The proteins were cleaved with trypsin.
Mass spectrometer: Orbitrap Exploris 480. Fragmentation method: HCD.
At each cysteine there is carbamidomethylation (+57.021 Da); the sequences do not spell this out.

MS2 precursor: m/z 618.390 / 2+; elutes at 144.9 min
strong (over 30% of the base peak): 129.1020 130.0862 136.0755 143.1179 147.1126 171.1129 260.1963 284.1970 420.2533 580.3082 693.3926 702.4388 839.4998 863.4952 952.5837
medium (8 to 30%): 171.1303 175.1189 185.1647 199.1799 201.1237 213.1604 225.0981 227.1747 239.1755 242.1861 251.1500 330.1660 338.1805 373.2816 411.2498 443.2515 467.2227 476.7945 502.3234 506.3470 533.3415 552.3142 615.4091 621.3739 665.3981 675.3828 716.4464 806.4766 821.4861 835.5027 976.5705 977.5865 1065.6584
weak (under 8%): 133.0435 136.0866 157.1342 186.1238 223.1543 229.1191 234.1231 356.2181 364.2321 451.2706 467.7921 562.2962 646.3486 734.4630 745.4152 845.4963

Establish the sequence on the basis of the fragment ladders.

The neutral mass is 1234.765 Da for the 2+ precursor at m/z 618.390.

y fragments, read from the C-terminus, starting with one water and one proton (19.018):
y1 147.1126: +128.0948 = K
y2 260.1963: +113.0837 = L/I
y3 373.2816: +113.0853 = L/I
y4 502.3234: +129.0418 = E
y5 615.4091: +113.0857 = L/I
y6 702.4388: +87.0297 = S
y7 839.4998: +137.0610 = H
y8 952.5837: +113.0839 = L/I
y9 1065.6584: +113.0747 = L/I
Between the last y ion and the whole peptide (MH+): 170.11 = maybe A + V, or G + L/I; order not shown

Reading the b ions from the N-terminus, with a proton (1.007) as the start:
b2 171.1129: +170.1056 = maybe A + V, or G + L/I; order not shown
b3 284.1970: +113.0841 = L/I
b 621.3739: +337.1769 = residues left unassigned
b 734.4630: +113.0891 = L/I
b 863.4952: +129.0322 = E
The last b ion falls 354.27 short of MH+ minus water, which corresponds to residues left unassigned

These steps get as far as <170.1056>LLHSLELLK, leaving the gaps open. Any L could be I.

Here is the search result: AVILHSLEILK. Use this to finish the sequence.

170.1056 = AV (calculated 170.106)
Peptide mass: 1234.765 Da (calculated).

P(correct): 99%
Fragment ions:
129.1020  y1-H2O
130.0862  y1-NH3
143.1179  a2
147.1126  y1
171.1129  b2
185.1647  internal-VI-CO
199.1799  internal-IL-CO
201.1237  internal-SL
213.1604  internal-VI
223.1543  internal-LH-CO
225.0981  internal-HS
227.1747  internal-IL
242.1861  y2-H2O
251.1500  internal-LH
260.1963  y2
284.1970  b3
330.1660  internal-SLE
338.1805  internal-LHS
356.2181  internal-LEI
364.2321  internal-ILH
373.2816  y3
411.2498  y7-H2O^2
420.2533  y7^2
443.2515  internal-SLEI
467.2227  internal-HSLE
467.7921  y8-H2O^2
476.7945  y8^2
502.3234  y4
533.3415  y9^2
615.4091  y5
621.3739  b6
702.4388  y6
716.4464  b7-H2O
734.4630  b7
821.4861  y7-H2O
835.5027  a8
839.4998  y7
845.4963  b8-H2O
863.4952  b8
952.5837  y8
1065.6584  y9